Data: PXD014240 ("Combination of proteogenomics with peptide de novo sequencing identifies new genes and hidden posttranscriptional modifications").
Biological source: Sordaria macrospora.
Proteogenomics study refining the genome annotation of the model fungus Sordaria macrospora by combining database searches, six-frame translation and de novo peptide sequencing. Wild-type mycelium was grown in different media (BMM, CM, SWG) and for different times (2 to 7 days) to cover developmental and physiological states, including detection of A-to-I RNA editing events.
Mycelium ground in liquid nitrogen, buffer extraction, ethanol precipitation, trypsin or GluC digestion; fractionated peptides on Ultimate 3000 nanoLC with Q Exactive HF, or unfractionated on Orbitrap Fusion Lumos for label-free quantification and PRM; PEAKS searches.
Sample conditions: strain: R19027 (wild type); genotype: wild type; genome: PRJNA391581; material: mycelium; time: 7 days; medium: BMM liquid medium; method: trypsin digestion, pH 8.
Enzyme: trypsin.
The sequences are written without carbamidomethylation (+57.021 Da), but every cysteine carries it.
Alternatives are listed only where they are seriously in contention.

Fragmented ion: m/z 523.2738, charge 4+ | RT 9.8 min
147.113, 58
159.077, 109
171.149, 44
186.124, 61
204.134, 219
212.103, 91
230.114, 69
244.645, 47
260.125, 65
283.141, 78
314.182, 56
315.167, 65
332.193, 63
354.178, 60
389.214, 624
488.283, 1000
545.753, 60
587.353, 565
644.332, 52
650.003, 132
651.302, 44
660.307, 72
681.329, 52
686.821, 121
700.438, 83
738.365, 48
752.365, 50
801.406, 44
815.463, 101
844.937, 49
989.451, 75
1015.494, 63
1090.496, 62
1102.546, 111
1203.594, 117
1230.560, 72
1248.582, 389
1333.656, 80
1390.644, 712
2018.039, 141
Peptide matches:
* AASATSTKKDGEQDLVVGQGK (very strong, 99%)
Elemental formula: C86H148N26O34 | Calculated monoisotopic mass: 2089.0651 Da | Matched intensity: 74% | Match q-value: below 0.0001 | Organism: Sordaria macrospora
Fragment ions:
y(1): 147.113
y(2): 204.134
y(3): 332.193
y(4): 389.214
y(5): 488.283
y(5)++: 244.645
y(6): 587.353
y(7): 700.438
y(8): 815.463
y(16)++: 844.937
y(19)+++: 650.003
b(3): 230.114
b(14): 1390.644
b(15)++: 752.365
y(2)-H2O: 186.124
y(3)-H2O: 314.182
y(3)-NH3: 315.167
b(3)-H2O: 212.103
b(4)-H2O: 283.141
b(14)-H2O++: 686.821
AS internal: 159.077
SAT internal: 260.125